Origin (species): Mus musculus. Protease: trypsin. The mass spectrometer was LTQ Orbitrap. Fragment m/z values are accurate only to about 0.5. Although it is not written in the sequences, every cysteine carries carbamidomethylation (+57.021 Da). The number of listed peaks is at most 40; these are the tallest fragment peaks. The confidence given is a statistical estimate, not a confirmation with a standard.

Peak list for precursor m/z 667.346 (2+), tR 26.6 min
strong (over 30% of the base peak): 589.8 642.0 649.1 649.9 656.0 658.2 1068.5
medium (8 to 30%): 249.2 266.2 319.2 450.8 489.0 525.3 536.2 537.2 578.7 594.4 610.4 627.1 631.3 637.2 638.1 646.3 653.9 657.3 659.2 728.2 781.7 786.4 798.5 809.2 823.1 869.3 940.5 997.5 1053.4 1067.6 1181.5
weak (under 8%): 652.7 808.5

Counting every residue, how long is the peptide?
A total of 11 residues.

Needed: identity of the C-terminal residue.
K, that is, lysine.

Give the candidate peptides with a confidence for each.
HQAQACLMLQK[+6.0201] [99%]

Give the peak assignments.
525.3: y4 | 638.1: y5 | 798.5: y6 | 869.3: y7 | 997.5: y8 | 1068.5: y9 | 266.2: b2 | 536.2: b5 | 809.2: b7 | 940.5: b8 | 1053.4: b9 | 1181.5: b10 | 249.2: b2-NH3 | 319.2: b3-H2O | 658.2: parent-H2O^2

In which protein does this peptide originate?
Myb-binding protein 1A (Mybbp1a, Q7TPV4), residues 1023 to 1033.